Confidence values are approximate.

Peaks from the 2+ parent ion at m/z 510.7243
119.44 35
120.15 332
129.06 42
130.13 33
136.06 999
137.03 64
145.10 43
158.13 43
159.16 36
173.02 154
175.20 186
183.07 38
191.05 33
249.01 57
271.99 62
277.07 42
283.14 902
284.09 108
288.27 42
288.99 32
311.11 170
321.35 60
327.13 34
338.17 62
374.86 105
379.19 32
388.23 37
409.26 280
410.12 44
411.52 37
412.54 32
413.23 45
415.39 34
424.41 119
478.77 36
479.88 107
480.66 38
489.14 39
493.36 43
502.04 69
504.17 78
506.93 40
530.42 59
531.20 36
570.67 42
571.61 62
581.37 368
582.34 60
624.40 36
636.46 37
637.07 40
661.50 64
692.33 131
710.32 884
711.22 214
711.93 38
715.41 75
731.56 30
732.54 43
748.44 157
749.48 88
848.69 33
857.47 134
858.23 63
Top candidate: YFEGDAYR
Confidence in the match: confident
Modifications: none; Monoisotopic mass: 1019.4349 Da; Mass error: -0.8 ppm; Backbone bonds with an ion: 6 of 7; From protein: Amidinotransferase (gatm, A0A1S1P0T0); Position in protein: 167-174; Observed mass: 1019.434 Da; Residues whose order the peaks leave open: G4-D5
Fragment annotation:
119.44 35 ?
120.15 332 immonium F
129.06 42 ?
130.13 33 ?
136.06 999 ?
137.03 64 ?
145.10 43 ?
158.13 43 y1-NH3
159.16 36 ?
173.02 154 ?
175.20 186 y1
183.07 38 ?
191.05 33 ?
249.01 57 ?
271.99 62 ?
277.07 42 ?
283.14 902 a2
284.09 108 ?
288.27 42 ?
288.99 32 ?
311.11 170 b2
321.35 60 ?
327.13 34 ?
338.17 62 y2
374.86 105 ?
379.19 32 ?
388.23 37 ?
409.26 280 y3
410.12 44 y3 13C
411.52 37 ?
412.54 32 ?
413.23 45 ?
415.39 34 ?
424.41 119 ?
478.77 36 ?
479.88 107 ?
480.66 38 ?
489.14 39 ?
493.36 43 ?
502.04 69 ?
504.17 78 ?
506.93 40 ?
530.42 59 ?
531.20 36 ?
570.67 42 ?
571.61 62 ?
581.37 368 y5
582.34 60 y5 13C
624.40 36 ?
636.46 37 ?
637.07 40 ?
661.50 64 ?
692.33 131 y6-H2O
710.32 884 y6
711.22 214 y6 13C
711.93 38 ?
715.41 75 ?
731.56 30 ?
732.54 43 ?
748.44 157 ?
749.48 88 ?
848.69 33 ?
857.47 134 y7
858.23 63 ?

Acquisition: Species of origin: Methylorubrum extorquens PA1. Experimental condition: strain: PA1; material: bacterial cells. Digest: trypsin. Mass spectrometer Orbitrap Fusion, fragmentation HCD. The fragment scans are low resolution (about ±0.5 m/z).